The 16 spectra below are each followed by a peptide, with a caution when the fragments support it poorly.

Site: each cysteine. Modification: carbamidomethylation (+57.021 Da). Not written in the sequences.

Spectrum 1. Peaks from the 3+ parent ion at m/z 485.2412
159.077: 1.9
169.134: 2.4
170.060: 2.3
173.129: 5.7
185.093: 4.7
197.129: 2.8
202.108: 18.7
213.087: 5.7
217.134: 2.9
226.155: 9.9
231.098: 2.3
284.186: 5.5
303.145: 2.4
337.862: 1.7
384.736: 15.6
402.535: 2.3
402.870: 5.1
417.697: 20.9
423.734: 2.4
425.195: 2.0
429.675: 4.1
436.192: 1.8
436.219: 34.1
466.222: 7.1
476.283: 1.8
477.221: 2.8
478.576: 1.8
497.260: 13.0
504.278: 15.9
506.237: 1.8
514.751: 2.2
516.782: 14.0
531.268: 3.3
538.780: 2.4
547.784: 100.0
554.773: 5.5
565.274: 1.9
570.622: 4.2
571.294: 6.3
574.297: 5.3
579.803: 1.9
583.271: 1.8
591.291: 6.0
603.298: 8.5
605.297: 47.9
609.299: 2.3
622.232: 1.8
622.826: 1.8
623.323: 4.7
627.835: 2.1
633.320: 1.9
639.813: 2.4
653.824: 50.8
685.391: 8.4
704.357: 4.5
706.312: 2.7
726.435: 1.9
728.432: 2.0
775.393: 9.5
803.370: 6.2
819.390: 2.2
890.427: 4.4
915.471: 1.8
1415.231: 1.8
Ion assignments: 504.28: y4+, 633.32: y5+ +E, 704.36: y6+ +A, 775.39: y7+ +A, 547.78: y9++ +YR, 605.30: y10++ +D, 653.82: y11++ +P, 436.22: y11+++, 231.10: y2-H2O+, 538.78: y9-H2O++, 217.13: a2+, 185.09: internal-PD-CO, 213.09: internal-PD, 506.24: internal-DYRA
Top hit: FPDYRAAEVRET, 0.99

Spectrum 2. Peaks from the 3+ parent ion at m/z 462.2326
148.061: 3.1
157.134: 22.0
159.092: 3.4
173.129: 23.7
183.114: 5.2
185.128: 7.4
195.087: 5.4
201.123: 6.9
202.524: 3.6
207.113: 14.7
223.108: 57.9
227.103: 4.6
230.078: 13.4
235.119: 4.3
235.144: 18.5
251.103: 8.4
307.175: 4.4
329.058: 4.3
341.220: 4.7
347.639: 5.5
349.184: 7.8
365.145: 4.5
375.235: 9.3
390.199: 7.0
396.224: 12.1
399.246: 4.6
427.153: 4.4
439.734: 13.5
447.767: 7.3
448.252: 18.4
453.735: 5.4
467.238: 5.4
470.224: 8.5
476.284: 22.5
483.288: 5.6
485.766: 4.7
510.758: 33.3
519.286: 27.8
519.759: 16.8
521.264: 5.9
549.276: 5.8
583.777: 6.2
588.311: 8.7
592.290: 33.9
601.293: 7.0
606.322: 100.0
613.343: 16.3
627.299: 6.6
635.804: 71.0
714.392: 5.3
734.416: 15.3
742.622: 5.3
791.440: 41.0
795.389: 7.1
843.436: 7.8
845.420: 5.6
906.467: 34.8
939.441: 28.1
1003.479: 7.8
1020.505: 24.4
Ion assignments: 791.44: y7+, 906.47: y8+ +D, 201.12: b2+ +VT, 939.44: b8+, 183.11: b2-H2O+, 173.13: a2+
Top hit: VTFMDTMLQVSI, 0.70

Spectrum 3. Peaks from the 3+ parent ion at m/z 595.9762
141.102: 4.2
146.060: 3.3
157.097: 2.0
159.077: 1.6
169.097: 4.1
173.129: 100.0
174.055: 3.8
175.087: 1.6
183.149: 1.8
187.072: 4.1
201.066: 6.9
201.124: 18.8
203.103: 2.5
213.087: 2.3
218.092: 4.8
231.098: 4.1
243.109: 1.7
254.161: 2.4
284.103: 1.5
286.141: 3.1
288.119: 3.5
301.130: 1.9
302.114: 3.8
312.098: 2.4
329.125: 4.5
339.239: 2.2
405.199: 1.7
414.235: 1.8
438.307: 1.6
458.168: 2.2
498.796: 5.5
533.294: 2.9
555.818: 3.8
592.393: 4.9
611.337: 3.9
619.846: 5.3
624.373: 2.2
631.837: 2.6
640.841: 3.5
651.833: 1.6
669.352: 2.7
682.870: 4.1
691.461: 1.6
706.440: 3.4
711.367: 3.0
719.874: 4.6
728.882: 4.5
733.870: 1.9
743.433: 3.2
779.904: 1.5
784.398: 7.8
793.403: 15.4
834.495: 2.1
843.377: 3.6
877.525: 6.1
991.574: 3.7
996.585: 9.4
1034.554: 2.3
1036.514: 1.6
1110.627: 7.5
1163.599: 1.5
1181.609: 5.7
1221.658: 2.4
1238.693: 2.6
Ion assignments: no ion series assigned
Top hit: no reliable match

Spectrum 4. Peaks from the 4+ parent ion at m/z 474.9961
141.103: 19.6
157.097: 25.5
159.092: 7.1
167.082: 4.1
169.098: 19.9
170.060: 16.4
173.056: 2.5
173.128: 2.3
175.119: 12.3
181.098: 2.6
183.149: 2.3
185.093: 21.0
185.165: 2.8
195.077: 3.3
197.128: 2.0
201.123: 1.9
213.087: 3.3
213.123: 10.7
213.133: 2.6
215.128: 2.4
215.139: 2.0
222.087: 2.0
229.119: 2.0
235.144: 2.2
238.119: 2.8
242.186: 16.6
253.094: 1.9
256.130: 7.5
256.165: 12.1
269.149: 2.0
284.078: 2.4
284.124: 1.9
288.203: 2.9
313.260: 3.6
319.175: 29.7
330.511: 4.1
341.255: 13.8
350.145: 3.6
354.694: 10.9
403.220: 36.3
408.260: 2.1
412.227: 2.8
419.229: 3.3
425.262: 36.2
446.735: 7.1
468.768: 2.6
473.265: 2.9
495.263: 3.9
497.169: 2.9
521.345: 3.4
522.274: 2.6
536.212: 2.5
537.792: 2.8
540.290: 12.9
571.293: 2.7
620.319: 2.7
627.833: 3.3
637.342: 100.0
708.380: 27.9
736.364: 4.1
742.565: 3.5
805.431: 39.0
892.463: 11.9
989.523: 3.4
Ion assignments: 522.27: y5+, 201.12: b2+ +IS, 403.22: b4+ +TT, 805.43: b8+, 892.46: b9+ +S, 989.52: b10+ +P, 215.14: y2-H2O+, 173.13: a2+
Top hit: ISTTTSTISPTTPSTTSLT, 0.90

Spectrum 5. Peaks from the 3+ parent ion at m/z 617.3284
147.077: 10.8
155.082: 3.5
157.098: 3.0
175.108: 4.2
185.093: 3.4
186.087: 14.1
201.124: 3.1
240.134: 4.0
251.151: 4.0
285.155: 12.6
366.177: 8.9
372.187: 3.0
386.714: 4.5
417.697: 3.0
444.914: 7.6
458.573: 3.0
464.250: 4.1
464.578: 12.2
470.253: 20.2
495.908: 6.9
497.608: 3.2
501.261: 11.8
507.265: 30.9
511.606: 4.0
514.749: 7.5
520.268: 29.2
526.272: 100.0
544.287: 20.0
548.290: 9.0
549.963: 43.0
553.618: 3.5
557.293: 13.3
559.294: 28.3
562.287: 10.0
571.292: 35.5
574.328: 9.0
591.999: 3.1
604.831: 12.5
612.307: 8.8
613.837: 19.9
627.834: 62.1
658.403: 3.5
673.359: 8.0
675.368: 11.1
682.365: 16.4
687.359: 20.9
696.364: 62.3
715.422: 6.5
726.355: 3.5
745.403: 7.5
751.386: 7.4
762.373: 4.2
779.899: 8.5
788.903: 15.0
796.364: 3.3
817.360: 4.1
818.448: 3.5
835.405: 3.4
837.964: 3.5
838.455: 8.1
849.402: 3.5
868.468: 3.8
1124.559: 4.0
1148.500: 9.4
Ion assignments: no ion series assigned
Top hit: no reliable match

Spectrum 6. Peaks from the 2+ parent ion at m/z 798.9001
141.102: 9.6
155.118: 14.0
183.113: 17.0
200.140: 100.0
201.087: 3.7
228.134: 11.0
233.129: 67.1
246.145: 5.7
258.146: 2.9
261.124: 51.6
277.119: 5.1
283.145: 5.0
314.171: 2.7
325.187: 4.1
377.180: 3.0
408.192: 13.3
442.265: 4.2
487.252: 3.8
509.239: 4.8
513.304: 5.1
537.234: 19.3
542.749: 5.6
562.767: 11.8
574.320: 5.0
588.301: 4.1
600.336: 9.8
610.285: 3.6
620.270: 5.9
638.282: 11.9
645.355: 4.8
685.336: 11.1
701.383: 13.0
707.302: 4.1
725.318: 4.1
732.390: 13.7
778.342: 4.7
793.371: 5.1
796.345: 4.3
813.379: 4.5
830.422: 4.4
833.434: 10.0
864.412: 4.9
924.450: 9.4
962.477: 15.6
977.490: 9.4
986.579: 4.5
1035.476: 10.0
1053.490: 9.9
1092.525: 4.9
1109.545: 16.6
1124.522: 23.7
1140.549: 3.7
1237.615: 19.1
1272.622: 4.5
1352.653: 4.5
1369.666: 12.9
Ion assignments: 246.15: y2+ +IN, 574.32: y5+ +KEA, 645.36: y6+ +A, 732.39: y7+ +S, 833.43: y8+ +T, 962.48: y9+ +E, 1109.55: y10+ +F, 1272.62: y11+ +Y, 1369.67: y12+ +P, 685.34: y12++, 228.13: b2+ +NI, 325.19: b3+ +P, 1092.53: y10-NH3+, 200.14: a2+, 314.17: internal-EAI, 408.19: internal-PYF, 442.27: internal-KEAI, 537.23: internal-PYFE, 638.28: internal-PYFET, 725.32: internal-PYFETS
Top hit: NIPYFETSAKEAIN, 0.99

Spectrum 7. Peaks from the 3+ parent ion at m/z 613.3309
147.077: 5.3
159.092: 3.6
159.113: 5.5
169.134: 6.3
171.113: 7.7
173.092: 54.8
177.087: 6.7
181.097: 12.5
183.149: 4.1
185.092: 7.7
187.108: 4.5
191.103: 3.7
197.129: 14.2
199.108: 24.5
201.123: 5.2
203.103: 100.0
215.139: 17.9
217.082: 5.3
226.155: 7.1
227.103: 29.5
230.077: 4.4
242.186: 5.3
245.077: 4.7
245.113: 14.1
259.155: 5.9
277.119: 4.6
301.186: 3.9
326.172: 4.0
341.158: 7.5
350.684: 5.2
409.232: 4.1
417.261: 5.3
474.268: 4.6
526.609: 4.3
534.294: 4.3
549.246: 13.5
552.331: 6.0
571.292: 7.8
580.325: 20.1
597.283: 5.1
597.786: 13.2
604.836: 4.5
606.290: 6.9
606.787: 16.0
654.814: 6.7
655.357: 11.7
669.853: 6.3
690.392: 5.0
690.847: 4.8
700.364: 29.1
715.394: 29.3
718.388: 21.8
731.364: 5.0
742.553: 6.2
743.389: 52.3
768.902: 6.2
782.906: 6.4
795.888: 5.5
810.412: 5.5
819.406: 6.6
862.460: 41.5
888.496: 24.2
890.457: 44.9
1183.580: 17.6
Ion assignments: no ion series assigned
Top hit: not identified

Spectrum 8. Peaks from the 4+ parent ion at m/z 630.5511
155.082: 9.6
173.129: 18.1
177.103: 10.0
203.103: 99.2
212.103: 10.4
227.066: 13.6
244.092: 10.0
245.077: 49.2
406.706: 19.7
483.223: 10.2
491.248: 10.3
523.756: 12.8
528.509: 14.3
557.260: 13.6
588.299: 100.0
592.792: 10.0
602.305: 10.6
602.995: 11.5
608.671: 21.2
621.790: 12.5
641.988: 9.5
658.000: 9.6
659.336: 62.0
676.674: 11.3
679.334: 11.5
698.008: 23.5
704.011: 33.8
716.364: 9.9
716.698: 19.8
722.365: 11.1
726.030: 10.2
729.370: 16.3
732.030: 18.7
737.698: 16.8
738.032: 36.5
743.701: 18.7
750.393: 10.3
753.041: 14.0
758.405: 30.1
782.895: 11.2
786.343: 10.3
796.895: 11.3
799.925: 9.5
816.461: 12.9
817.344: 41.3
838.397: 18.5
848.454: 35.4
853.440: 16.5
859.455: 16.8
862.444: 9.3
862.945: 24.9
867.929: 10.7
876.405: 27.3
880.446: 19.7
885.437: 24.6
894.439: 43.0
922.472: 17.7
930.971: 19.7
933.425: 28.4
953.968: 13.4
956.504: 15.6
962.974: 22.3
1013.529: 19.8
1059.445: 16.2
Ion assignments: no ion series assigned
Top hit: no confident match

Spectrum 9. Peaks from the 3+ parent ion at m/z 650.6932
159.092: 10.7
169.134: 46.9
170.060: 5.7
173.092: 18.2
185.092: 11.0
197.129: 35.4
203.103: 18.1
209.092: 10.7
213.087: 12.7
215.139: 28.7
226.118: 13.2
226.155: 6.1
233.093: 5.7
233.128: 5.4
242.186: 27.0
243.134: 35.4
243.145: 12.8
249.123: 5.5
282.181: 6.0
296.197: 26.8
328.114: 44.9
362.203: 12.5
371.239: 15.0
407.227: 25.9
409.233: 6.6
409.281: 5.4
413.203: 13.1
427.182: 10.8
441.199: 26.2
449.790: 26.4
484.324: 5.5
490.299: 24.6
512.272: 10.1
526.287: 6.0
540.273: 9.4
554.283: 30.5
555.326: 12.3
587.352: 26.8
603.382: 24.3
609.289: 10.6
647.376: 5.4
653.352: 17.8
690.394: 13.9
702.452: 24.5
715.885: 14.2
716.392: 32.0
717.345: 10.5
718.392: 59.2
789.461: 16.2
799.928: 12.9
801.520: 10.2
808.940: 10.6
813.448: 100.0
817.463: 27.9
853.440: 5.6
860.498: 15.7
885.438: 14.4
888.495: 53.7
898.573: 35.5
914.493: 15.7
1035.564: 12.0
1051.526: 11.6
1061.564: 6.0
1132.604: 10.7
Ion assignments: no ion series assigned
Top hit: not identified

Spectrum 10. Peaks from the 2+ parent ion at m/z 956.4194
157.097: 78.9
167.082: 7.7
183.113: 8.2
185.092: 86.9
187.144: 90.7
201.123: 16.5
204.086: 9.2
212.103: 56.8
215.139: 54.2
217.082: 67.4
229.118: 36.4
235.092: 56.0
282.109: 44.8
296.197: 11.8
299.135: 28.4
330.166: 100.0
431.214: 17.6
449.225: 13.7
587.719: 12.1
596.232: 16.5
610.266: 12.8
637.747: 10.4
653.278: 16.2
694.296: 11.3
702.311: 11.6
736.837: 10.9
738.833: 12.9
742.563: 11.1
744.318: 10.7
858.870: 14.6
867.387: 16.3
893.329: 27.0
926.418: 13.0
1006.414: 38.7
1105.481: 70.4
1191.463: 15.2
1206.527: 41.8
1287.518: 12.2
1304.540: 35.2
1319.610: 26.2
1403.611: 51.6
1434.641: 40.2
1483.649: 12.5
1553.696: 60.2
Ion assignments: no ion series assigned
Top hit: unknown

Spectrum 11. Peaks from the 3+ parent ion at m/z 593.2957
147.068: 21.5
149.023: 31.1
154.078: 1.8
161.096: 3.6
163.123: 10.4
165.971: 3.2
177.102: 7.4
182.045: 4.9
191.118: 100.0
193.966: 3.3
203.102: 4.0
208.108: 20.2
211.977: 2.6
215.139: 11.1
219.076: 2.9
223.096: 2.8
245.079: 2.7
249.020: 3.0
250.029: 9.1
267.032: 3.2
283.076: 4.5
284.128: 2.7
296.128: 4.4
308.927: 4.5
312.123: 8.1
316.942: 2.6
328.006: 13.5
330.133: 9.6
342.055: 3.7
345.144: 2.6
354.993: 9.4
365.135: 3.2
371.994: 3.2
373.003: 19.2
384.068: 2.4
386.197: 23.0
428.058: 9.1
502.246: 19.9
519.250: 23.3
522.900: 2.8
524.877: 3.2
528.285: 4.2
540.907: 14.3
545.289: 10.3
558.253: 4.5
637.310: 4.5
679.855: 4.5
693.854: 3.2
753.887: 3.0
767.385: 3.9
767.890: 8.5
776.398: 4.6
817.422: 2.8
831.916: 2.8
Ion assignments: no ion series assigned
Top hit: not identified

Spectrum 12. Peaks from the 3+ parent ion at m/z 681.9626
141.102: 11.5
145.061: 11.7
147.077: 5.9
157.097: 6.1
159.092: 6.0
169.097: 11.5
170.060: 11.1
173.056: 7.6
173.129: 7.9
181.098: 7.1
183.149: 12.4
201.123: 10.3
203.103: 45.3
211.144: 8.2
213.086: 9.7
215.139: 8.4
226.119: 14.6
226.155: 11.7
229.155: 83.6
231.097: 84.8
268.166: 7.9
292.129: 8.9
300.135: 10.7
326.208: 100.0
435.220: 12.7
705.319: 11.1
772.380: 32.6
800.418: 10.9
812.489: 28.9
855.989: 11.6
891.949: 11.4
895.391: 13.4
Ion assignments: no ion series assigned
Top hit: no confident match

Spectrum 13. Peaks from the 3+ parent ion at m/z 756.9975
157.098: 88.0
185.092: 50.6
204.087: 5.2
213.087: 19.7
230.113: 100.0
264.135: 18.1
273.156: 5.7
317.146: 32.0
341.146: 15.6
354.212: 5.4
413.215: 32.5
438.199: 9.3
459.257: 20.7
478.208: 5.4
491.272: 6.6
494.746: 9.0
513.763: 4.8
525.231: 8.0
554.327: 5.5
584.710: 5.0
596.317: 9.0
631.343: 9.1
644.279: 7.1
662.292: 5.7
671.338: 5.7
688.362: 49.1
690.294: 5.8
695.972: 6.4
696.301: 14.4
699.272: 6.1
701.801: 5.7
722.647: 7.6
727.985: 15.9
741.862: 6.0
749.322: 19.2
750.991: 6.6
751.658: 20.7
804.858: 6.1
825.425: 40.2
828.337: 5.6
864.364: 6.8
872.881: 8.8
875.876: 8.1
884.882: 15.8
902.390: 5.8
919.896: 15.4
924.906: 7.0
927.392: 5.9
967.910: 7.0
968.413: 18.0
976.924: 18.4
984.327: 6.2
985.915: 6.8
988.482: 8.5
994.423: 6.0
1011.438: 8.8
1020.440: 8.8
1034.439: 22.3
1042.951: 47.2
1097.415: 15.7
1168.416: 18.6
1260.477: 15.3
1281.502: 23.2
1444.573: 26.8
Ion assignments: no ion series assigned
Top hit: no reliable match

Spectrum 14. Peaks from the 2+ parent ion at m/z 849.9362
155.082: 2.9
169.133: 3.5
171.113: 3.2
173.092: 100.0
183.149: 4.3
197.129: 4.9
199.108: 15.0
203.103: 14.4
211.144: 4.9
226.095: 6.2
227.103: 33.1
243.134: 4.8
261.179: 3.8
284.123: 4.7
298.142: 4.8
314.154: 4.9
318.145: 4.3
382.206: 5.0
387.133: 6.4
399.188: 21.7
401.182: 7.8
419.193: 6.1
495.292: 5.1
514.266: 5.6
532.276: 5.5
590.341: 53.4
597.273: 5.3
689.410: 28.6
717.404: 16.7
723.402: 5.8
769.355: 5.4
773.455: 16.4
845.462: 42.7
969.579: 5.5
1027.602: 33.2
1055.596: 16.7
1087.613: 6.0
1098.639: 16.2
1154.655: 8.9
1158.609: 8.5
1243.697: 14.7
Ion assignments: no ion series assigned
Top hit: unknown

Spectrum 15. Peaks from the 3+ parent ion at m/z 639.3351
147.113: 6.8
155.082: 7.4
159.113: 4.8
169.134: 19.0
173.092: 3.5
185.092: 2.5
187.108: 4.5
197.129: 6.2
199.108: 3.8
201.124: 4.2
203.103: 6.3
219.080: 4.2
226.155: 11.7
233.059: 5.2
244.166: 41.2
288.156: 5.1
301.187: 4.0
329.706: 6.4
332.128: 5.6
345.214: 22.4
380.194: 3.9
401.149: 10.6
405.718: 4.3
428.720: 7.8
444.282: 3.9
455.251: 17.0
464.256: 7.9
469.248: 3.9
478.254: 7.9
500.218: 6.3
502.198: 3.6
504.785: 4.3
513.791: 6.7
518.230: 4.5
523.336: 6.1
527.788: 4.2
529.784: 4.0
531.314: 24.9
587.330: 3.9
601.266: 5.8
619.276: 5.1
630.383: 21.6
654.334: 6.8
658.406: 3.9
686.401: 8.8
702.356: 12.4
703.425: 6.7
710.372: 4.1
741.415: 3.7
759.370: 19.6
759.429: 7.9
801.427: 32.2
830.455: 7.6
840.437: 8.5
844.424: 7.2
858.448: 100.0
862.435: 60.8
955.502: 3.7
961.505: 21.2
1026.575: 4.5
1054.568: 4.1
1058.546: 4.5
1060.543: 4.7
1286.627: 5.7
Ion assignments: 862.44: y8+, 961.51: y9+ +V, 380.19: b6++, 858.45: b7+ +V, 955.50: b8+ +P, 478.25: b8++, 1054.57: b9+ +V, 527.79: b9++, 844.42: y8-H2O+, 840.44: b7-H2O+, 469.25: b8-H2O++, 830.46: a7+, 1026.58: a9+
Top hit: LHLEEHVPVVIGLMSQD, 0.85

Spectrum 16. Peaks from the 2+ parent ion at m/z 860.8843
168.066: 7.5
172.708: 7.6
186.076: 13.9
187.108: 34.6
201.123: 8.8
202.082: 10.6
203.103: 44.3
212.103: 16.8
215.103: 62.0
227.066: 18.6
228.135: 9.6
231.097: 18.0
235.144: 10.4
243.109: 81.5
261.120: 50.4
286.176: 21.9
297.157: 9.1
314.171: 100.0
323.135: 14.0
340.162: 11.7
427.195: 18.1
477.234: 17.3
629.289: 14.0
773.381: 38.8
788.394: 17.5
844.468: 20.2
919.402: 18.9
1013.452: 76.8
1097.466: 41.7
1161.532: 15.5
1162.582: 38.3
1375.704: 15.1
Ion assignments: no ion series assigned
Top hit: no reliable match

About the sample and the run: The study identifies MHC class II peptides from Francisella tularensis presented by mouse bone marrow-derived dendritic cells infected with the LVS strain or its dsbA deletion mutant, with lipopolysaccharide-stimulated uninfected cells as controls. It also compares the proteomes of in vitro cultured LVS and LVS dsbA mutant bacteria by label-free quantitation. The peptides went into the measurement without being digested by a protease. The instrument was Q Exactive.